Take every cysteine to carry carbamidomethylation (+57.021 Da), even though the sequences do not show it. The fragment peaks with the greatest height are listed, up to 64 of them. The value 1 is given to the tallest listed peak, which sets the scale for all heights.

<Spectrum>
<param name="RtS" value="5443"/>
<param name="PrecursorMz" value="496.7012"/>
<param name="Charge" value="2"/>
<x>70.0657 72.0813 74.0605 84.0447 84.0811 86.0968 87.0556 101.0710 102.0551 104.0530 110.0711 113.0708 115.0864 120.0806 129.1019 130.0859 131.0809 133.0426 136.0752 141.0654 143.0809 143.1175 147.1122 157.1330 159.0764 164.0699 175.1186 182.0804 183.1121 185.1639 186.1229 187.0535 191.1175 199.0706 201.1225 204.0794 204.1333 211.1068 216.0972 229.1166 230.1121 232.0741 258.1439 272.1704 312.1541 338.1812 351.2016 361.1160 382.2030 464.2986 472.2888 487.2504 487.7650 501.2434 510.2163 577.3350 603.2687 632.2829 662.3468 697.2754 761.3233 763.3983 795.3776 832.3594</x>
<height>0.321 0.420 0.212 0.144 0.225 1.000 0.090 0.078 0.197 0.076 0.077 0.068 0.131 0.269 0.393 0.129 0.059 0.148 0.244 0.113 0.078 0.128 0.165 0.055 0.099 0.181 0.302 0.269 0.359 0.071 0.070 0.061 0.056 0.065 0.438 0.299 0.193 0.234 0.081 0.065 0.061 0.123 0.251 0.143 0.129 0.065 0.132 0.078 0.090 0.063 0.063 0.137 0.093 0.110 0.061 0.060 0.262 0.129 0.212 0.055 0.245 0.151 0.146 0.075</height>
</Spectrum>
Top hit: CAEMYYR, probability 0.99
Molecular formula: C42H61N11O13S2 | Mass error: -1.3 ppm | Share of listed intensity explained: 21% | Backbone bonds with an ion: 6 of 6 | Order taken from the database: none
Assignments: 84.04 (E-H2O immonium) | 102.06 (E immonium) | 104.05 (M immonium) | 133.04 (a_1) | 136.08 (Y immonium) | 175.12 (y_1) | 204.08 (a_2) | 232.07 (b_2) | 338.18 (y_2) | 361.12 (b_3) | 501.24 (y_3) | 632.28 (y_4) | 761.32 (y_5) | 832.36 (y_6)

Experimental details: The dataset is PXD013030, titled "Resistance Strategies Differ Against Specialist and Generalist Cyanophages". Recorded for this sample: organism: Synechococcus; treatment: cyanophage infection. The protein sample was treated with trypsin for digestion. Instrument: Q Exactive (fragmentation by HCD).